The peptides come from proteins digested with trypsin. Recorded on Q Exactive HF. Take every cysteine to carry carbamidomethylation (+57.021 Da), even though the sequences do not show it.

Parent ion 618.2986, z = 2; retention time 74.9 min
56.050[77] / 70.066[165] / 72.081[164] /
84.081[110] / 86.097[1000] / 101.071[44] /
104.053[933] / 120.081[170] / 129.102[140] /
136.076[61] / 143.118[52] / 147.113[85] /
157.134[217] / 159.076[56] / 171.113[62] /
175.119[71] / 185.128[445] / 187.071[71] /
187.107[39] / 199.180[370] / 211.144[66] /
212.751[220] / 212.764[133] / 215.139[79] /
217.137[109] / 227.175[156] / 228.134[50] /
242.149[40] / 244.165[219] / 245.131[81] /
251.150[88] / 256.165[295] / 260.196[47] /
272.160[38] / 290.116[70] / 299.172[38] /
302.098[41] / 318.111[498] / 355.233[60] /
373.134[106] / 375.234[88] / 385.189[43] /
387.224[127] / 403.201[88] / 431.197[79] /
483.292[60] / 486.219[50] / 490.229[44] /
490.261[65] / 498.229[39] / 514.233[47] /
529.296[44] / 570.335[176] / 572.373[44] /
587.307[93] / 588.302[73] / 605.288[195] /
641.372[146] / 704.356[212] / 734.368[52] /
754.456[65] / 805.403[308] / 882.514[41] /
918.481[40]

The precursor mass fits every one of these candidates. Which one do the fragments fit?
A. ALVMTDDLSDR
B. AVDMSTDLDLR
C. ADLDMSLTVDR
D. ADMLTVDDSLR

It's D: ADMLTVDDSLR. The counts of b and y ions that match are 4 for A, 2 for B, 3 for C and 11 for D.

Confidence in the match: high, 99%
Labelled peaks:
72.081,V immonium
86.097,L/I immonium
104.053,M immonium
159.076,a2
175.119,y1
187.071,b2
215.139,int. LT
217.137,int. ML-CO
245.131,int. ML
290.116,a3
318.111,b3
375.234,y3
403.201,y7^2+
431.197,b4
490.261,y4
514.233,b5-H2O
605.288,y5
704.356,y6
805.403,y7
918.481,y8
Probable co-eluting peptide: ALAVQLAPQGIR [z=2] - b2 185.128, b3 256.165, b4 355.233, b5 483.292, y5 570.335, y6 641.372, y7 754.456, y8 882.514